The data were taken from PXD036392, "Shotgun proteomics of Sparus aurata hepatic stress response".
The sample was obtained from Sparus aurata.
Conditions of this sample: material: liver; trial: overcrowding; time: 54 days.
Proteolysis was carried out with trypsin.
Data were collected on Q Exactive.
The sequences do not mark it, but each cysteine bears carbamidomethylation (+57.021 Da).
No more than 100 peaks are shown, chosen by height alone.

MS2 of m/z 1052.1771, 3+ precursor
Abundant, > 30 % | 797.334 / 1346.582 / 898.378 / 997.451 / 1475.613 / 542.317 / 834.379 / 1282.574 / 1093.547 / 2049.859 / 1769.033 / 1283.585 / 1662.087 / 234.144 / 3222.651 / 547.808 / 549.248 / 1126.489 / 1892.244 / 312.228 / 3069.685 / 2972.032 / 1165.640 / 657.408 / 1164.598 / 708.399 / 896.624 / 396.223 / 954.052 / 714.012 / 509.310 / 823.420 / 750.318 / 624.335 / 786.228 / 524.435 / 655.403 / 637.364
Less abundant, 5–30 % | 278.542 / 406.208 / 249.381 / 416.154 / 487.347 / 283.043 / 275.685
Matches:
#1 VIVTEIDPINALQAAMEGYEVTTM[Oxidation]DEASK, probability 0.90
Chemical formula: C135H220N32O50S2; Monoisotopic mass: 3153.5097 Da; Precursor mass error: -0.1 ppm; Intensity explained: 49%; Bonds covered: 12 of 28
Explained peaks: 234.144: y2, 312.228: b3, 396.223: int. PINA, 509.310: int. PINAL, 542.317: b5, 549.248: y5, 637.364: int. PINALQ, 655.403: b6, 797.334: y7, 834.379: y8-CH4SO, 898.378: y8, 997.451: y9, 1126.489: y10, 1165.640: b11, 1282.574: y12-CH4SO, 1283.585: y12-CH4SO M+1, 1346.582: y12, 1475.613: y13